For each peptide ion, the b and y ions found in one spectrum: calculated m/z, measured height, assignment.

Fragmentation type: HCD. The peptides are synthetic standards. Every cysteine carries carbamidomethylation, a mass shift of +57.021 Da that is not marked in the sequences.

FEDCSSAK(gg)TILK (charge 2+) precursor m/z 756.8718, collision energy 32
147.113;71 <y1>
260.197;80 <y2>
277.118;97 <b2>
373.281;18 <y3>
392.145;82 <b3>
474.329;63 <y4>
561.303;23 <y9^2+>
716.466;36 <y5>
787.504;49 <y6>
874.536;77 <y7>
961.568;100 <y8>
1121.598;54 <y9>
1236.625;77 <y10>

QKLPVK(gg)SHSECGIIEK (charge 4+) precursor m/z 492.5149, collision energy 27
147.113;57 <y1>
195.123;8 <y3^2+>
251.665;5 <y4^2+>
276.155;24 <y2>
360.191;7 <y6^2+>
370.245;18 <b3>
389.239;90 <y3>
416.895;9 <b10^3+>
467.898;5 <y11^3+>
468.229;16 <y8^2+>
489.245;5 <b12^3+>
500.921;5 <y12^3+>
502.324;19 <y4>
533.272;48 <y13^3+>
536.758;7 <y9^2+>
559.345;37 <y5>
566.366;9 <b5>
570.966;9 <y14^3+>
580.274;60 <y10^2+>
613.665;18 <y15^3+>
624.838;7 <b10^2+>
701.343;100 <y11^2+>
719.376;30 <y6>
733.364;15 <b12^2+>
750.877;15 <y12^2+>
789.906;9 <b13^2+>
799.404;47 <y13^2+>
848.418;7 <y7>
855.946;7 <y14^2+>
935.450;10 <y8>

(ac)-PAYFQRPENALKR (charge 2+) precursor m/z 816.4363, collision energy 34
175.119;100 <y1>
211.108;69 <b2>
303.214;6 <y2>
374.171;44 <b3>
416.298;2 <y3>
487.335;4 <y4>
492.291;2 <y8^2+>
521.239;8 <b4>
556.320;3 <y9^2+>
601.378;18 <y5>
629.854;2 <y10^2+>
711.386;4 <y11^2+>
805.399;15 <b6>
827.473;49 <y7>
1031.495;10 <b8>
1145.537;5 <b9>
1216.575;8 <b10>
1329.659;9 <b11>
1457.754;25 <b12>

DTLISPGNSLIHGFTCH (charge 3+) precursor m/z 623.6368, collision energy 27
156.077;16 <y1>
217.082;12 <b2>
316.107;3 <y2>
330.166;24 <b3>
417.155;2 <y3>
443.250;8 <b4>
530.282;4 <b5>
593.277;2 <y10^2+>
621.245;6 <y5>
621.788;7 <y11^2+>
670.314;67 <y12^2+>
713.830;100 <y13^2+>
758.304;7 <y6>
770.372;25 <y14^2+>
826.914;7 <y15^2+>
871.388;3 <y7>

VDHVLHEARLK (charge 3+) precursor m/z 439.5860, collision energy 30
147.113;3 <y1>
215.103;15 <b2>
226.119;1 <b4^2+>
244.171;4 <y4^2+>
308.692;3 <y5^2+>
351.190;11 <b6^2+>
352.162;44 <b3>
377.222;29 <y6^2+>
415.711;3 <b7^2+>
416.298;3 <y3>
433.764;19 <y7^2+>
451.230;10 <b4>
483.298;26 <y8^2+>
487.335;28 <y4>
529.281;2 <b9^2+>
551.828;64 <y9^2+>
564.314;8 <b5>
585.823;3 <b10^2+>
609.341;100 <y10^2+>
616.378;48 <y5>
701.373;2 <b6>
753.437;23 <y6>
866.521;33 <y7>
965.589;11 <y8>

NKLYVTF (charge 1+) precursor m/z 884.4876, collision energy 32
243.145;86 <b2>
267.134;23 <y2>
356.229;100 <b3>
366.202;5 <y3>
519.293;75 <b4>
618.361;61 <b5>
719.409;19 <b6>

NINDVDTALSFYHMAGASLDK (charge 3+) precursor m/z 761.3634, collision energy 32
147.113;63 <y1>
228.134;100 <b2>
462.256;30 <y4>
590.314;72 <y6>
661.352;55 <y7>
663.811;28 <y12^2+>
720.353;17 <y13^2+>
755.872;27 <y14^2+>
792.392;82 <y8>
806.395;55 <y15^2+>
863.909;92 <y16^2+>
913.443;60 <y17^2+>
929.451;89 <y9>
970.957;23 <y18^2+>
1027.978;84 <y19^2+>
1092.514;93 <y10>
1239.583;52 <y11>
1326.615;91 <y12>
1439.699;32 <y13>
1726.811;21 <y16>

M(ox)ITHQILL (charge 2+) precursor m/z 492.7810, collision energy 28
132.102;26 <y1>
245.186;28 <y2>
261.127;5 <b2>
314.150;31 <b5^2+>
362.174;2 <b3>
370.692;16 <b6^2+>
427.234;2 <b7^2+>
499.233;6 <b4>
627.292;52 <b5>
724.435;4 <y6>
740.376;100 <b6>
853.460;24 <b7>

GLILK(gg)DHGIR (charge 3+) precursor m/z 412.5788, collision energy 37
171.113;12 <b2>
175.119;21 <y1>
241.645;7 <y4^2+>
284.197;2 <b3>
288.203;5 <y2>
299.159;3 <y5^2+>
345.224;30 <y3>
420.228;20 <y6^2+>
476.770;26 <y7^2+>
482.283;100 <y4>
533.312;2 <y8^2+>
597.310;59 <y5>
839.448;30 <y6>
952.532;10 <y7>

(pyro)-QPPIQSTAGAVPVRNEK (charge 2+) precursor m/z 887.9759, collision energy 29
147.113;4 <y1>
209.092;12 <b2>
276.155;2 <y2>
306.145;12 <b3>
390.198;4 <y3>
419.229;24 <b4>
546.299;10 <y4>
547.287;45 <b5>
614.836;3 <y12^2+>
634.320;15 <b6>
645.368;2 <y5>
678.865;11 <y13^2+>
735.367;2 <b7>
742.421;100 <y6>
783.934;12 <y15^2+>
806.404;3 <b8>
841.489;18 <y7>
863.426;11 <b9>
912.526;9 <y8>
934.463;8 <b10>
969.548;34 <y9>
1033.531;2 <b11>
1040.585;22 <y10>
1141.632;17 <y11>
1228.664;46 <y12>
1229.652;17 <b13>
1356.723;11 <y13>
1385.754;2 <b14>
1469.807;2 <y14>
1499.797;1 <b15>
1566.860;4 <y15>
1628.839;3 <b16>